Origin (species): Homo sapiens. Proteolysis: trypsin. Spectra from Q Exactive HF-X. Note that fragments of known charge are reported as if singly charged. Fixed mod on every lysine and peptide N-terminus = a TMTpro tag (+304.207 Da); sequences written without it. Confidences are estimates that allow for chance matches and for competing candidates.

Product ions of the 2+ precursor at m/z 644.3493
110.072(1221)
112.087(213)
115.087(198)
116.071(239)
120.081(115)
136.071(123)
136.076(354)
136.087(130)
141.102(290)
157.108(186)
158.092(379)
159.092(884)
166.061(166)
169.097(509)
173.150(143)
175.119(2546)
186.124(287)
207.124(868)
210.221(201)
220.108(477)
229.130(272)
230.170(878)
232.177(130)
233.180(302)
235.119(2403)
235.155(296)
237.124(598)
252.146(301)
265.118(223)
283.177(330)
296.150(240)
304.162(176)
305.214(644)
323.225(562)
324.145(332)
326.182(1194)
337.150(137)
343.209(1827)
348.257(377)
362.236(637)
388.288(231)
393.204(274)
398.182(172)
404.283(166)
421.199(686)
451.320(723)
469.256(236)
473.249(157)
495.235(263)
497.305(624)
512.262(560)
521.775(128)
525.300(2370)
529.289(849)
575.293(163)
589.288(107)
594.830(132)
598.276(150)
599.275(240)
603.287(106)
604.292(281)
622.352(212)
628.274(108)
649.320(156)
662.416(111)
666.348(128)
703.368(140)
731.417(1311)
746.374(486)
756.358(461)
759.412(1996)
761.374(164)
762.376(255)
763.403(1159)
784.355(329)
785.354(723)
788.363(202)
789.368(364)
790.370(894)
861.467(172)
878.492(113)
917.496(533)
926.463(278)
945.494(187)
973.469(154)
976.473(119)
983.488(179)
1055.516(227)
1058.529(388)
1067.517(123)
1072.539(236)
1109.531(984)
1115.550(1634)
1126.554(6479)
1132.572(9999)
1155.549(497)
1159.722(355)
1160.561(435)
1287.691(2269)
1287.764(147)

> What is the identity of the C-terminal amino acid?
Arginine, i.e. R.

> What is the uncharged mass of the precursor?
1286.684 Da [(m/z − 1.00728) × 2].

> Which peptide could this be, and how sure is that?
1. GYPHWPAR [high]

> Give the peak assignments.
imm H: 110.07
imm R-NH3: 112.09
imm Y: 136.08
y1-H2O: 157.11
y1-NH3: 158.09
imm W: 159.09
y1: 175.12
y2-NH3: 229.13
cleaved tag: 305.21
y3-NH3: 326.18
y3: 343.21
b1: 362.24
int YPH: 398.18
int PHW: 421.20
b5++: 473.25
a2: 497.31
y4-NH3: 512.26
b6++: 521.78
b2: 525.30
y4: 529.29
int PHWPA: 589.29
b3: 622.35
y5-NH3: 649.32
y5: 666.35
a4: 731.42
y6-NH3: 746.37
b4: 759.41
y6: 763.40
a5: 917.50
y7: 926.46
b5: 945.49
p: 1287.69

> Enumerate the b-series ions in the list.
b1, b2, b3, b4, b5 and b6.

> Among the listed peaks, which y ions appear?
y1, y3, y4, y5, y6 and y7.

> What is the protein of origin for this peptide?
PC4 and SFRS1-interacting protein (PSIP1, O75475), residues 17 to 24 (other genes whose proteins hold it: 3).

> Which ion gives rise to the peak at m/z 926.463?
Identity of m/z 926.463: y7 - the last 7 residues (YPHWPAR), charge 1+.